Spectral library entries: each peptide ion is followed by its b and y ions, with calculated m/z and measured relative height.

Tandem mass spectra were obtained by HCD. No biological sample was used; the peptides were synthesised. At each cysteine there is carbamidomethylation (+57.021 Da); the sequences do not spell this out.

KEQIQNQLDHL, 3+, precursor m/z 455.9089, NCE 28
132.102 936 = y1
258.145 300 = b2
269.161 562 = y2
314.177 187 = b5++
371.198 312 = b6++
384.188 887 = y3
386.203 687 = b3
435.227 112 = b7++
497.272 999 = y4
499.287 911 = b4
625.330 225 = y5
627.346 362 = b5
739.373 724 = y6
741.389 100 = b6

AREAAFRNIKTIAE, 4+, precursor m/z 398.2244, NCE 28
148.060 859 = y1
179.098 20 = b3++
214.616 20 = b4++
219.098 110 = y2
228.146 50 = b2
250.135 20 = b5++
357.188 140 = b3
401.720 60 = b7++
420.239 170 = b11+++
428.225 120 = b4
457.933 370 = b12+++
458.741 180 = b8++
472.780 40 = y8++
481.612 70 = b13+++
499.262 50 = b5
515.283 230 = b9++
546.314 90 = y9++
579.331 999 = b10++
581.833 60 = y10++
629.854 160 = b11++
646.331 20 = b6

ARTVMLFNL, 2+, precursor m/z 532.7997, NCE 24
132.102 200 = y1
246.145 460 = y2
336.697 80 = b6++
393.213 120 = y3
410.231 150 = b7++
428.262 70 = b4
467.252 120 = b8++
506.297 40 = y4
559.302 290 = b5
672.386 999 = b6
819.455 979 = b7
933.497 420 = b8

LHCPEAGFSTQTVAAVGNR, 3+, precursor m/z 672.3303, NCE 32
175.119 70 = y1
251.150 280 = b2
346.183 210 = y3
411.181 280 = b3
445.252 210 = y4
456.705 50 = b8++
500.221 40 = b9++
516.289 430 = y5
587.326 999 = y6
637.276 60 = b5
665.298 50 = b12++
686.394 420 = y7
708.313 90 = b6
714.832 10 = b13++
765.335 200 = b7
787.442 509 = y8
912.403 230 = b8
915.501 160 = y9
999.435 90 = b9
1016.548 50 = y10
1100.483 40 = b10
1103.580 40 = y11
1228.542 40 = b11

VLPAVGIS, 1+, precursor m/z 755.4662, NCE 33
213.160 246 = b2
219.134 91 = y2
276.155 65 = y3
310.213 234 = b3
375.224 182 = y4
381.250 363 = b4
480.318 169 = b5
537.340 506 = b6
543.314 999 = y6
650.424 104 = b7

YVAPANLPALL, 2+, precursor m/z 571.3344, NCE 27
132.102 490 = y1
245.186 539 = y2
263.139 400 = b2
316.223 30 = y3
334.176 150 = b3
413.276 490 = y4
502.266 50 = b5
526.360 130 = y5
616.309 150 = b6
729.393 769 = b7
808.493 180 = y8
826.446 50 = b8
879.530 90 = y9
897.483 999 = b9
1010.567 250 = b10

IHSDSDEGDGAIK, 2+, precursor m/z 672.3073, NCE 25
147.113 50 = y1
251.150 679 = b2
260.197 30 = y2
338.182 80 = b3
388.255 90 = y4
453.209 30 = b4
540.241 10 = b5
542.713 20 = b11++
560.304 30 = y6
615.765 789 = y12++
655.268 70 = b6
689.346 60 = y7
784.311 20 = b7
804.373 20 = y8
891.405 60 = y9
956.359 60 = b9
1006.432 100 = y10
1084.418 70 = b11
1093.464 999 = y11
1197.502 50 = b12

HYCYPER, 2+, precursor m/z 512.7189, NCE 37
175.119 400 = y1
301.130 380 = b2
304.162 10 = y2
401.214 200 = y3
461.160 40 = b3
564.278 190 = y4
624.224 60 = b4
724.308 839 = y5
887.372 999 = y6

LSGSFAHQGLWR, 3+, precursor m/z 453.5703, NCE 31
175.119 230 = y1
201.123 170 = b2
361.198 120 = y2
398.714 569 = y6++
434.233 240 = y7++
474.282 50 = y3
499.756 10 = b10++
507.767 200 = y8++
531.304 599 = y4
551.283 200 = y9++
579.794 500 = y10++
623.310 999 = y11++
659.362 759 = y5
796.421 689 = y6
867.458 400 = y7
885.421 50 = b9
1014.527 60 = y8
1101.559 20 = y9

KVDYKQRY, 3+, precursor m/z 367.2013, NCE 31
182.081 104 = y1
297.672 268 = y4++
338.182 134 = y2
343.198 164 = b3
379.203 596 = y5++
436.717 179 = y6++
466.241 999 = y3
486.251 179 = y7++
506.261 15 = b4
594.336 462 = y4
757.399 134 = y5
872.426 89 = y6

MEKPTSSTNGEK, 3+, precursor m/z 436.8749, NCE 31
147.113 170 = y1
261.090 100 = b2
274.637 20 = y5++
276.155 50 = y2
318.153 20 = y6++
333.177 220 = y3
389.185 20 = b3
447.220 350 = y4
460.720 370 = y9++
524.767 180 = y10++
548.267 370 = y5
587.286 20 = b5
589.288 50 = y11++
635.299 400 = y6
674.318 20 = b6
722.332 390 = y7
761.350 20 = b7
823.379 190 = y8
920.432 999 = y9

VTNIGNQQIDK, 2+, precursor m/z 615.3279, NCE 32
147.113 70 = y1
201.123 200 = b2
262.140 190 = y2
315.166 230 = b3
316.174 30 = y5++
375.224 70 = y3
428.250 40 = b4
458.248 40 = y8++
485.272 20 = b5
503.282 60 = y4
515.270 20 = y9++
565.794 20 = y10++
631.341 50 = y5
727.373 10 = b7
745.384 120 = y6
802.405 999 = y7
915.489 230 = y8
1029.532 300 = y9
1130.580 70 = y10

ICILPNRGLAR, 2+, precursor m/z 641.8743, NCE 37
175.119 470 = y1
246.156 30 = y2
274.122 999 = b2
286.685 20 = y5++
387.206 310 = b3
392.233 90 = y7++
416.262 130 = y4
448.775 70 = y8++
500.290 20 = b4
505.317 90 = y9++
585.332 190 = y10++
783.458 140 = y7
867.487 30 = b7
896.542 50 = y8
924.508 30 = b8
1009.627 90 = y9
1037.592 30 = b9
1108.630 90 = b10

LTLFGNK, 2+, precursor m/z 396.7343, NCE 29
147.113 150 = y1
215.139 480 = b2
261.156 320 = y2
289.668 30 = y5++
318.177 649 = y3
465.246 949 = y4
578.330 999 = y5
679.377 779 = y6